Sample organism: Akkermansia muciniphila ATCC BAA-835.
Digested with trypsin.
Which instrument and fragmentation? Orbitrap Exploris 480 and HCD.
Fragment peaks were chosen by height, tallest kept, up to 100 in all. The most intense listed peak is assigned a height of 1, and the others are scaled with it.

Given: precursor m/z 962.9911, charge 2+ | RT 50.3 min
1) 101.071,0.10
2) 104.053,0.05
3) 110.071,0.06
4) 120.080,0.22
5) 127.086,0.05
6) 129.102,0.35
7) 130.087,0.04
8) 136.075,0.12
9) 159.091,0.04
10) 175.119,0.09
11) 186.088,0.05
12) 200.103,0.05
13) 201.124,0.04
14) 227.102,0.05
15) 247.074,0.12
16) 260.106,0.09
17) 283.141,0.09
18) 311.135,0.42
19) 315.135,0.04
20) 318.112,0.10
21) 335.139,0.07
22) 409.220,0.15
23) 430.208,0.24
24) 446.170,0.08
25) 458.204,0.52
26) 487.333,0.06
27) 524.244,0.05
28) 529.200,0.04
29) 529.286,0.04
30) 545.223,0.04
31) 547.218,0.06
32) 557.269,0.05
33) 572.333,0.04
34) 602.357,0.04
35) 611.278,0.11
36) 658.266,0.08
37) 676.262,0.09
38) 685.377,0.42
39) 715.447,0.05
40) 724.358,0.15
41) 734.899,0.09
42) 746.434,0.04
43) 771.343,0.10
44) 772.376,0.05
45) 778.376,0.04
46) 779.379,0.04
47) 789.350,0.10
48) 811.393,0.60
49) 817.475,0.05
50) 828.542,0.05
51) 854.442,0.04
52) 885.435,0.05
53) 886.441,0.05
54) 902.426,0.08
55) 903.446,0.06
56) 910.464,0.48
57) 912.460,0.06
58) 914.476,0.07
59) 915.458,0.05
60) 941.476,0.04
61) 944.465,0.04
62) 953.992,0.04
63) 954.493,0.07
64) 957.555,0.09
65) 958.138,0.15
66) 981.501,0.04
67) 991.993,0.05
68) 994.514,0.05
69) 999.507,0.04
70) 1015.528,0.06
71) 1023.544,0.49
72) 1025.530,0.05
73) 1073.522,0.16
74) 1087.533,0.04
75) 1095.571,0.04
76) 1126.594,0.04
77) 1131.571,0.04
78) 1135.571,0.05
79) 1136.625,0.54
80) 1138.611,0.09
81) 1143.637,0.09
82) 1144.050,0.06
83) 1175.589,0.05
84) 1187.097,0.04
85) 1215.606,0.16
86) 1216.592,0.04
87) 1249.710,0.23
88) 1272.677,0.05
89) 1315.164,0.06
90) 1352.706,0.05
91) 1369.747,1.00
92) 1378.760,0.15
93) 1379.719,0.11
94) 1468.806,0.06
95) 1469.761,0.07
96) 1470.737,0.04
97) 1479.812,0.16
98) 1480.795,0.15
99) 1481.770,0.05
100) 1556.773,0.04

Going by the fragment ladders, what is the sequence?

With m/z 962.9911 and charge 2+, the precursor has a neutral mass of 1923.968 Da.

y series, read from the C-terminus, beginning at water plus a proton (19.018):
y1 175.119: +156.101 = R
y3 409.220: +234.101 = a gap that fits A + Y, or F + S, or H + P (order open)
y4 524.244: +115.024 = D
y5 611.278: +87.034 = S
y6 724.358: +113.080 = L/I
y7 811.393: +87.035 = S
y8 910.464: +99.071 = V
y9 1023.544: +113.080 = L/I
y10 1136.625: +113.081 = L/I
y11 1249.710: +113.085 = L/I
y12 1378.760: +129.050 = E
y13 1479.812: +101.052 = T
Last y ion to MH+: 445.16 = an unassigned stretch

b series, read from the N-terminus, beginning at a proton (1.007):
b2 247.074: +246.067 = a gap that fits D + M (order open)
b3 318.112: +71.038 = A
b4 446.170: +128.058 = Q
b5 547.218: +101.048 = T
b6 676.262: +129.044 = E
b7 789.350: +113.088 = L/I
b8 902.426: +113.076 = L/I

The steps fix [gap 246.067]AQTELLLVSLSD[gap 234.101]R, where a mass stands for residues that they leave open. L = Leu or Ile.

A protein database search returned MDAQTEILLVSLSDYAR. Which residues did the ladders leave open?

246.067: MD, 246.067 by calculation
234.101: YA, 234.100 by calculation
Total: 1923.961 Da calculated, 1923.968 Da from the precursor.

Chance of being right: 0.99
Fragment annotation: 175.119 = y1; 409.220 = y3; 524.244 = y4; 611.278 = y5; 724.358 = y6; 811.393 = y7; 910.464 = y8; 1023.544 = y9; 1136.625 = y10; 1249.710 = y11; 1378.760 = y12; 1479.812 = y13; 247.074 = b2; 318.112 = b3; 446.170 = b4; 547.218 = b5; 676.262 = b6; 789.350 = b7; 902.426 = b8; 529.200 = b5-H2O; 771.343 = b7-H2O; 953.992 = precursor-H2O^2; 101.071 = immonium Q; 104.053 = immonium M; 136.075 = immonium Y; 954.493 = precursor-H2O^2 M+1